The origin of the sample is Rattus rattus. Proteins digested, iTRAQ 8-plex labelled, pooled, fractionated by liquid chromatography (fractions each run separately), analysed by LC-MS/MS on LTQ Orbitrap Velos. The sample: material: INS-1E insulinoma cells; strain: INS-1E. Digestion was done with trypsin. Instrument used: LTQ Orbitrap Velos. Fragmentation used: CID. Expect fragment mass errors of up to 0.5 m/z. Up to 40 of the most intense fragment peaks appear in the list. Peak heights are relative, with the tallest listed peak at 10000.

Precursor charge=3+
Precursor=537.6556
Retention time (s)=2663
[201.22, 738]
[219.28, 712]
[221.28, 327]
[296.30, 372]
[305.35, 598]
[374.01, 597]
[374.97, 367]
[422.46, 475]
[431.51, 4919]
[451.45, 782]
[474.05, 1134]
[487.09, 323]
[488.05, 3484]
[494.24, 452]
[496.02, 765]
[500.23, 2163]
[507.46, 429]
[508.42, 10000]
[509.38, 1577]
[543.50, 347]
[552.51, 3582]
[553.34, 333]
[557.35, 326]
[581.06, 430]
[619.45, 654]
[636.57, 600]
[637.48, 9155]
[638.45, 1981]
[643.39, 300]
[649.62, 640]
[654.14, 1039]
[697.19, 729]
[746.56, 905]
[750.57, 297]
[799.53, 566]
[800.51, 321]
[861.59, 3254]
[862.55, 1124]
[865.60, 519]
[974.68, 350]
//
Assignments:
451.45	y1 +K(+304.21)
508.42	y2 +G
637.48	y3 +E
750.57	y4 +L
865.60	y5 +D
649.62	y6^2 +K(+304.21)
500.23	y8^3 +SL
201.22	b2 +(+42.01)-AS
746.56	b4 +LK(+304.21)
374.01	b4^2
861.59	b5 +D
431.51	b5^2
974.68	b6 +L
488.05	b6^2
552.51	b7^2 +E
581.06	b8^2 +G
619.45	y3-18
296.30	b3-18
422.46	b5-18^2
543.50	b7-18^2
509.38	y2+i
638.45	y3+i
862.55	b5+i
Plausible peptides: {"(+42.01)-ASLK(+304.21)DLEGK(+304.21)": 0.99}
Monoisotopic mass: 1609.9500 Da; Error: -3.1 ppm; Backbone bonds with an ion: 8 of 8; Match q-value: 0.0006; Protein match: Fatty acid-binding protein 5 (Fabp5, P55053)